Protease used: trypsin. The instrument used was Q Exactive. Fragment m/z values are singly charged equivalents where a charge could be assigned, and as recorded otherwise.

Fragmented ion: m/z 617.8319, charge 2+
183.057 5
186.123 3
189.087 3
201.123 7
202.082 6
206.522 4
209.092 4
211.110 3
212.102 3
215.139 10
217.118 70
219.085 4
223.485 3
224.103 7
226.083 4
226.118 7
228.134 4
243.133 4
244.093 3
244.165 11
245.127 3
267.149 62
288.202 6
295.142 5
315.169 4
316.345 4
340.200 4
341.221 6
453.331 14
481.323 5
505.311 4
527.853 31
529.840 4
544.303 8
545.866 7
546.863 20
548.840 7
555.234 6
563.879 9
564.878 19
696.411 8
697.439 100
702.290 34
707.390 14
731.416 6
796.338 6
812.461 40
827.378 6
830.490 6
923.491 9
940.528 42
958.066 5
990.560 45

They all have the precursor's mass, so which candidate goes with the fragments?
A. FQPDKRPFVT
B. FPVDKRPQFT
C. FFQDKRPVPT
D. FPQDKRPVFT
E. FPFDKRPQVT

It's C: FFQDKRPVPT.

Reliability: secure
What each peak is: 697.439: y6; 217.118: y2; 267.149: a2; 940.528: y8; 812.461: y7; 923.491: y8-NH3; 544.303: y9²⁺; 481.323: int(KRPV); 295.142: b2; 244.093: int(QD)